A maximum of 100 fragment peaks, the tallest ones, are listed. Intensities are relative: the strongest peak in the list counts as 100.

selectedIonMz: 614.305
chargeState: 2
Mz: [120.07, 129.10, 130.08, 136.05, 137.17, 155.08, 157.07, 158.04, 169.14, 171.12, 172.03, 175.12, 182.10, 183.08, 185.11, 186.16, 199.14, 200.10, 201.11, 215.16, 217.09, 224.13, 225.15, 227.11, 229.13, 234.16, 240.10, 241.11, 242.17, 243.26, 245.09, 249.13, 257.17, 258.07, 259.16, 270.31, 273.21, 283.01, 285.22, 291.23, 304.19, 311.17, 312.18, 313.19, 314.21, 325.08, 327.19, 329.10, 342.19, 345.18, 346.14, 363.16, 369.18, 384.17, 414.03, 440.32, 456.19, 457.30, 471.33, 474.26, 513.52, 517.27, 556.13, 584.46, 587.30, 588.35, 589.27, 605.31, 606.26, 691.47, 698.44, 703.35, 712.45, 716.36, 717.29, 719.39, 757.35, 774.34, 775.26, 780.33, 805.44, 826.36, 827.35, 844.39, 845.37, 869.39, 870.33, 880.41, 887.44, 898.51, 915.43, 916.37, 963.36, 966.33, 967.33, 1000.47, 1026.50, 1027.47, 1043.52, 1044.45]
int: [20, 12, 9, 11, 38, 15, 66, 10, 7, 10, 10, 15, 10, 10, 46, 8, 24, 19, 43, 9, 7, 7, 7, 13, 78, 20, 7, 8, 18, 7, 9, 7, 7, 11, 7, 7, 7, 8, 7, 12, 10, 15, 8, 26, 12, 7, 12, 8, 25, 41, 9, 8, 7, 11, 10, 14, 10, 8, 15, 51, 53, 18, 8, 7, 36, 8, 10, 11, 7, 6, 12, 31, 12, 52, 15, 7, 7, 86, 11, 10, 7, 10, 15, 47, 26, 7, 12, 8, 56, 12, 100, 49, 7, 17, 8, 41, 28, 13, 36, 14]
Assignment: ALQAQEIEC(+57.02)R(+10.01)
Probability: 99%
Calculated monoisotopic mass: 1226.5953 Da
Intensity explained: 38%
Protein: Procollagen galactosyltransferase 1 (COLGALT1, Q8NBJ5)
Protein positions: 361-370
Neutral mass: 1226.595 Da
Order not shown by the fragments: A1-L2, C9-R10
Labelled peaks: 157.07 [a2], 185.11 [y1 or b2], 285.22 [a3], 313.19 [b3], 327.19 [y2-H2O], 345.18 [y2], 384.17 [b4], 456.19 [y3-H2O], 474.26 [y3], 587.30 [y4], 588.35 [y4 isotope], 605.31 [parent-H2O²⁺], 716.36 [y5], 717.29 [y5 isotope], 826.36 [y6-H2O], 827.35 [y6-NH3], 844.39 [y6], 845.37 [y6 isotope], 915.43 [y7], 916.37 [y7 isotope], 1026.50 [b9-NH3 or y8-NH3], 1043.52 [y8], 1044.45 [y8 isotope]

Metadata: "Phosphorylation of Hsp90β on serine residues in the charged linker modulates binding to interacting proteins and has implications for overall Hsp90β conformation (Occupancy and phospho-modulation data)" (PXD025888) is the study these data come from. Origin (species): Homo sapiens. Instrument: Orbitrap Fusion. MS2 resolution: low (0.5 m/z tolerance).